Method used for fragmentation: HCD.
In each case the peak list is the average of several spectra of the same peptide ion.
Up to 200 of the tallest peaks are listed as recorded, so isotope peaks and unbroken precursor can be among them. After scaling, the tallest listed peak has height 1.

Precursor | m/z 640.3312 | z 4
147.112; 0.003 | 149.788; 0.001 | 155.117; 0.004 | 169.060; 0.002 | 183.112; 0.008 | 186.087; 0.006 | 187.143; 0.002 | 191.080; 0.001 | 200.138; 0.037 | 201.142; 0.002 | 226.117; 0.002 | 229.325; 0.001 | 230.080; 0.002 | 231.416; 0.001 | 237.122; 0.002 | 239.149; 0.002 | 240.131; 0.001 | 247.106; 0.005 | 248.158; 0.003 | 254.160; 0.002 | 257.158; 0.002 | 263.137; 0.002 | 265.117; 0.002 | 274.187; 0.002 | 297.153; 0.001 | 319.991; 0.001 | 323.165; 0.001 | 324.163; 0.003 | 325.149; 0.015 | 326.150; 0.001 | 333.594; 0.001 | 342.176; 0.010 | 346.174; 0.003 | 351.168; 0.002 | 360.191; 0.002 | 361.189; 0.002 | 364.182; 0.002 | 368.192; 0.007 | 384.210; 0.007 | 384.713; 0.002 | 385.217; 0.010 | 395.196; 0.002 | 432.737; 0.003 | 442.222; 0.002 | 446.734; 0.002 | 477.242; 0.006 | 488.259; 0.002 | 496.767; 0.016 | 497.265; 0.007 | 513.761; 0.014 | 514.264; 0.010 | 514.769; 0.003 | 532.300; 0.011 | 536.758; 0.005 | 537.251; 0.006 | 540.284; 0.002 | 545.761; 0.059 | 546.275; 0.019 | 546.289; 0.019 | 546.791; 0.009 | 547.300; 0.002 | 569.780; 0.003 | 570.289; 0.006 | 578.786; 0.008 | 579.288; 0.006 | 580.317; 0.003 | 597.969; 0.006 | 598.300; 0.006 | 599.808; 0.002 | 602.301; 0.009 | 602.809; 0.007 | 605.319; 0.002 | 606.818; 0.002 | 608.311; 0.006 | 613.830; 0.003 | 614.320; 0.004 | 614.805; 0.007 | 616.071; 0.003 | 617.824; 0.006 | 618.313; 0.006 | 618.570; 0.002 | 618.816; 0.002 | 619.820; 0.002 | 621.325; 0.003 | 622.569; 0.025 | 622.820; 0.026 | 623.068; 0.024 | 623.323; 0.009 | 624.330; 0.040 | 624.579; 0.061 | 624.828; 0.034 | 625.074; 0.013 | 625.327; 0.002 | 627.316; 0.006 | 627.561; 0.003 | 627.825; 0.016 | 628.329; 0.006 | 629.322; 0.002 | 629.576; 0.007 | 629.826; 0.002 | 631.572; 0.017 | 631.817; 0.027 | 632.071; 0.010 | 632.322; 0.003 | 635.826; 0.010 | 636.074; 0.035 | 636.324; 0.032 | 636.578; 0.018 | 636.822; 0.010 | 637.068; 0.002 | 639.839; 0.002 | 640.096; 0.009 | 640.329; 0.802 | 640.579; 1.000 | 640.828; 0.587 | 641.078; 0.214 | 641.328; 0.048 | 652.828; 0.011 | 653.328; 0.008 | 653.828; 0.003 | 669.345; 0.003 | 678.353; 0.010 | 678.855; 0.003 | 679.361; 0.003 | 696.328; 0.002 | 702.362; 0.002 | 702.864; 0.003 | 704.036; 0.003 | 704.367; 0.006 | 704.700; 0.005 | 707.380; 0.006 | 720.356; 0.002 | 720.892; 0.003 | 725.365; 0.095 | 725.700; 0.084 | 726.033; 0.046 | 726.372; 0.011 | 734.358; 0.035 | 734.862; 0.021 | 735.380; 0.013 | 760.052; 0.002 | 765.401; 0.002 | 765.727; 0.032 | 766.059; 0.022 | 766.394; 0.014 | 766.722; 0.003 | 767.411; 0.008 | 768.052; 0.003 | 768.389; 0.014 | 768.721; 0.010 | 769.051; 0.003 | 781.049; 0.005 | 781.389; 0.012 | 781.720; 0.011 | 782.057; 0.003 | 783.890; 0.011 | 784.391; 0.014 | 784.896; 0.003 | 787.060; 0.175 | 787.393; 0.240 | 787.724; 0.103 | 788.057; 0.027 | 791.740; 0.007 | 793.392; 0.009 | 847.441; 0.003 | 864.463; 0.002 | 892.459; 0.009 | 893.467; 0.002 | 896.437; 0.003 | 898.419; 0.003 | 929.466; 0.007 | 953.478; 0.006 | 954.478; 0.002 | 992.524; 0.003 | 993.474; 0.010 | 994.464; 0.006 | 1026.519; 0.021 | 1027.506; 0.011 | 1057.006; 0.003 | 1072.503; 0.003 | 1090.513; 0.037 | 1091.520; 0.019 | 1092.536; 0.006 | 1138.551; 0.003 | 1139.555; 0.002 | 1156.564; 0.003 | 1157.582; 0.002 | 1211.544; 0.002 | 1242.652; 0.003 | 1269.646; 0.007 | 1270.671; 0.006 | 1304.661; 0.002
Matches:
* AKGQPREPQVYTLPPSREEM[+15.9949]TK, probability 0.85
* AKGQPREPQVYTLPP[+15.9949]SREEMTK, probability 0.10
Mods: oxidation on M20
Elemental formula: C110H180N32O36S
Theoretical neutral mass: 2557.2959 Da
Intensity explained: 88%
Order not shown by the fragments: P5-E7, P15-E19
Fragment annotation (best match): 147.112 (y(1)); 183.112 (b(2)-17); 186.087 (internal GQ); 200.138 (b(2)); 201.142 (b(2) isotope); 226.117 (internal QP); 237.122 (internal YT-28); 239.149 (b(3)-18); 240.131 (b(3)-17); 247.106 (internal YT-18); 248.158 (y(2)); 254.160 (internal PR); 257.158 (b(3)); 263.137 (internal VY); 265.117 (internal YT); 364.182 (y(9)^3); 368.192 (b(4)-17); 384.210 (b(7)^2); 384.713 (b(7)^2 isotope); 385.217 (b(4)); 395.196 (y(3)); 432.737 (b(8)^2); 496.767 (b(9)^2); 497.265 (b(9)^2 isotope); 513.761 (y(9)-64^2); 514.264 (y(9)-64^2 isotope); 514.769 (y(9)-64^2 2nd isotope); 536.758 (y(9)-18^2); 537.251 (y(9)-17^2); 545.761 (y(9)^2); 597.969 (y(15)^3); 598.300 (y(15)^3 isotope); 602.301 (y(10)^2); 602.809 (y(10)^2 isotope); 608.311 (internal PREPQ); 622.569 (y(21)^4); 622.820 (y(21)^4 isotope); 623.068 (y(21)^4 2nd isotope); 623.323 (y(21)^4 3rd isotope); 624.330 (precursor-64^4); 624.579 (precursor-64^4 isotope); 624.828 (precursor-64^4 2nd isotope); 625.074 (precursor-64^4 3rd isotope); 627.825 (b(11)^2); 628.329 (b(11)^2 isotope); 635.826 (precursor-18^4); 636.074 (precursor-17^4); 636.324 (precursor-17^4 isotope); 636.578 (precursor-17^4 2nd isotope); 636.822 (precursor-17^4 3rd isotope); 640.329 (precursor^4); 640.579 (precursor^4 isotope); 640.828 (precursor^4 2nd isotope); 641.078 (precursor^4 3rd isotope); 652.828 (y(11)^2); 653.328 (y(11)^2 isotope); 653.828 (y(11)^2 2nd isotope); 669.345 (b(12)-18^2); 678.353 (b(12)^2); 678.855 (b(12)^2 isotope); 679.361 (b(12)^2 2nd isotope); 696.328 (internal PPSREE); 702.362 (y(12)-64^2); 702.864 (y(12)-64^2 isotope); 707.380 (internal PREPQV); 725.365 (y(18)^3); 725.700 (y(18)^3 isotope); 726.033 (y(18)^3 2nd isotope); 726.372 (y(18)^3 3rd isotope); 734.358 (y(12)^2); 734.862 (y(12)^2 isotope); 767.411 (b(7)); 768.052 (y(19)^3); 783.890 (y(13)^2); 784.391 (y(13)^2 isotope); 784.896 (y(13)^2 2nd isotope); 787.060 (y(20)^3); 787.393 (y(20)^3 isotope); 787.724 (y(20)^3 2nd isotope); 788.057 (y(20)^3 3rd isotope); 847.441 (b(8)-17); 864.463 (b(8)); 929.466 (y(8)-64); 992.524 (b(9)); 993.474 (y(8)); 994.464 (y(8) isotope); 1026.519 (y(9)-64); 1027.506 (y(9)-64 isotope); 1072.503 (y(9)-18); 1090.513 (y(9)); 1091.520 (y(9) isotope); 1092.536 (y(9) 2nd isotope); 1304.661 (y(11))